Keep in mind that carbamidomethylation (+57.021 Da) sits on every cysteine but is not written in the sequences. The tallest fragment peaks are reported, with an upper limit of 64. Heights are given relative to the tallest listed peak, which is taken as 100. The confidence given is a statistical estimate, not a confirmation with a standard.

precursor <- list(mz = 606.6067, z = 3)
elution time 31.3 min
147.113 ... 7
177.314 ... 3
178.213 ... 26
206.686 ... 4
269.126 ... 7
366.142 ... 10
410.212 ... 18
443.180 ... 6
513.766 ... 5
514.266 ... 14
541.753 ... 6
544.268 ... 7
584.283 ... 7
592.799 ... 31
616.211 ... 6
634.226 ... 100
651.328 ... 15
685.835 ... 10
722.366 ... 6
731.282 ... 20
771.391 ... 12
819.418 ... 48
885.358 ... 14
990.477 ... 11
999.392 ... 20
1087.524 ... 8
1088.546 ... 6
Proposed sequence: SRDCDPPGNPAHGYFK
Confidence: 99%
Other possibilities: none close
Calculated monoisotopic mass: 1816.7951 Da
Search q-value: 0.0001
Order taken from the database: S1-D5, G13-F15
Annotation: 147.11 = y_1, 269.13 = int(PGN), 366.14 = b_6++, 410.21 = y_7++, 443.18 = b_8++, 514.27 = y_4, 544.27 = y_10++, 584.28 = y_11-NH3++, 592.80 = y_11++, 616.21 = b_5-H2O, 634.23 = b_5, 651.33 = y_5, 722.37 = y_6, 731.28 = b_6, 819.42 = y_7, 885.36 = b_8, 990.48 = y_9, 999.39 = b_9, 1087.52 = y_10

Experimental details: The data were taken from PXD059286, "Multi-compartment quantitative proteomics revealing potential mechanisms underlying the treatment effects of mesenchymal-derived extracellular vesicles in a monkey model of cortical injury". Organism of origin: Macaca mulatta. Digestion of the proteins employed trypsin. The mass spectrometer used was Orbitrap Fusion Lumos, with HCD as the fragmentation method.